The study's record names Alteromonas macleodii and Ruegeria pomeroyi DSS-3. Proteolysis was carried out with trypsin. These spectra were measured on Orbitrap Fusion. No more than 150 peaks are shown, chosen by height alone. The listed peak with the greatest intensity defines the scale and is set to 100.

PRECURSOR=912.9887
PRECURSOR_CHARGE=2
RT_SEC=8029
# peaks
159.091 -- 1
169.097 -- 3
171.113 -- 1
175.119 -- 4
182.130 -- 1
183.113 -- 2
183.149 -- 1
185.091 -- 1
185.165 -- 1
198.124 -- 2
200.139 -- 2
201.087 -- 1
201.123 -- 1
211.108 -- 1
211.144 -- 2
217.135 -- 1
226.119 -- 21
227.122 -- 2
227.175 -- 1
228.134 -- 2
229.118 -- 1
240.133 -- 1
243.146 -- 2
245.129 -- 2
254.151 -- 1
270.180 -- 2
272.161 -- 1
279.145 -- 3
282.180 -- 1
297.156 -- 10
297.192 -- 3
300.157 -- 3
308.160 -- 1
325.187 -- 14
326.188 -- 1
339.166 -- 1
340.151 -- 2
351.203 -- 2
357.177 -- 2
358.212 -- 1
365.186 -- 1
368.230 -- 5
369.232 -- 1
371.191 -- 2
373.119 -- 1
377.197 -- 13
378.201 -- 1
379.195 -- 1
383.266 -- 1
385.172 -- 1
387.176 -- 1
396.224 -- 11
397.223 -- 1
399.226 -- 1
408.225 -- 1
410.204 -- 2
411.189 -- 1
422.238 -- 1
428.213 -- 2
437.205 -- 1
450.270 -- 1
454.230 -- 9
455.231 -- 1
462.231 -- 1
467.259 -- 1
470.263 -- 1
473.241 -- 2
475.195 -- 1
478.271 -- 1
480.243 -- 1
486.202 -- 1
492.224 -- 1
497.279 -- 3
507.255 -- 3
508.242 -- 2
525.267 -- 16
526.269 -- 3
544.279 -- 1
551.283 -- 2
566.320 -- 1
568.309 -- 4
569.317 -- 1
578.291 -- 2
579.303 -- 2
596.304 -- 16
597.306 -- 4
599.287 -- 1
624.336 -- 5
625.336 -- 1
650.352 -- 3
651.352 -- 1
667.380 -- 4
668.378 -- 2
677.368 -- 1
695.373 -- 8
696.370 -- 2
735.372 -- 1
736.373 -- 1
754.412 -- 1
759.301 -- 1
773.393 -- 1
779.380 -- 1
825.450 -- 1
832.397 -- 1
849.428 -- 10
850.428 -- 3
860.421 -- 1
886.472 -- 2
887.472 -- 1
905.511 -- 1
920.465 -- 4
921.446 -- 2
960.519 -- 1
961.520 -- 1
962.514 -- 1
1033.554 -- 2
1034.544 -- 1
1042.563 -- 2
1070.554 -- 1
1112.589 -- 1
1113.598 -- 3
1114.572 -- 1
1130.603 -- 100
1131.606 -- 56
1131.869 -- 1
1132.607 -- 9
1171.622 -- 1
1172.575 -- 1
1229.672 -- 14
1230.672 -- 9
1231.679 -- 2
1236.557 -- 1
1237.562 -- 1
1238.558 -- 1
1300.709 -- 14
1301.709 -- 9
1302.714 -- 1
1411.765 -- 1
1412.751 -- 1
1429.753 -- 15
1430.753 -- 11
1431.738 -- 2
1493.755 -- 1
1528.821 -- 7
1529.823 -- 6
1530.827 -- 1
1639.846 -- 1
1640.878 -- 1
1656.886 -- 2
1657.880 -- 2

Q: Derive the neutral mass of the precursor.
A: The neutral mass is 1823.963 Da, from (m/z − 1.00728) × 2.

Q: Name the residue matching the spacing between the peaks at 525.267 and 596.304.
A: The gap equals 71.037 and corresponds to alanine (A), which has a residue mass of 71.037.

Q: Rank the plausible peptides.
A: APQVEAVPLAPFLDAMR
Confidence: 99%

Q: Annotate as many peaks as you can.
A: b2+ = 169.097 | int. AV = 171.113 | y1+ = 175.119 | int. PL-CO = 183.149 | int. PQ-CO = 198.124 | int. QV-CO = 200.139 | int. EA = 201.087 | int. VE-CO = 201.123 | int. VE-H2O = 211.108 | int. PL = 211.144 | int. PF-CO = 217.135 | int. PQ = 226.119 | int. PQ 13C = 227.122 | int. QV = 228.134 | int. VE = 229.118 | int. PF = 245.129 | b3-H2O+ = 279.145 | int. PLA = 282.180 | b3+ = 297.156 | int. VEA = 300.157 | int. PQV = 325.187 | int. PQV 13C = 326.188 | int. QVE-H2O = 339.166 | int. QVE = 357.177 | int. PFL = 358.212 | a4+ = 368.230 | a4+ 13C = 369.232 | y3+ = 377.197 | y3+ 13C = 378.201 | b4-NH3+ = 379.195 | b4+ = 396.224 | int. VEAV = 399.226 | int. QVEA = 428.213 | int. PQVE = 454.230 | int. PQVE 13C = 455.231 | int. PFLD = 473.241 | y4-NH3+ = 475.195 | y4+ = 492.224 | b5-H2O+ = 507.255 | b5-NH3+ = 508.242 | b5+ = 525.267 | b5+ 13C = 526.269 | int. PFLDA = 544.279 | a6+ = 568.309 | a6+ 13C = 569.317 | b6-H2O+ = 578.291 | b6+ = 596.304 | b6+ 13C = 597.306 | int. PQVEAV = 624.336 | int. PQVEAV 13C = 625.336 | a7+ = 667.380 | a7+ 13C = 668.378 | b7-H2O+ = 677.368 | b7+ = 695.373 | b7+ 13C = 696.370 | y7-NH3+ = 832.397 | y7+ = 849.428 | y7+ 13C = 850.428 | b9+ = 905.511 | y8+ = 920.465 | y9+ = 1033.554 | y10-H2O+ = 1112.589 | y10+ = 1130.603 | y10+ 13C = 1131.606 | y10+ 13C2 = 1132.607 | y11+ = 1229.672 | y11+ 13C = 1230.672 | y11+ 13C2 = 1231.679 | y12+ = 1300.709 | y12+ 13C = 1301.709 | y12+ 13C2 = 1302.714 | y13+ = 1429.753 | y13+ 13C = 1430.753 | y14+ = 1528.821 | y14+ 13C = 1529.823 | y14+ 13C2 = 1530.827 | y15-NH3+ = 1639.846 | y15+ = 1656.886 | y15+ 13C = 1657.880

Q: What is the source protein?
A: phosphoglycolate phosphatase (SPO2751, Q5LPU8, Ruegeria pomeroyi), residues 97 to 113.

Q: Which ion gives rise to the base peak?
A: Ion y10+ is the peak at m/z 1130.603: the last 10 residues (PLAPFLDAMR), charge 1+.

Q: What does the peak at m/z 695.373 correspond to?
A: m/z 695.373: b7+, the first 7 residues (APQVEAV), charge 1+.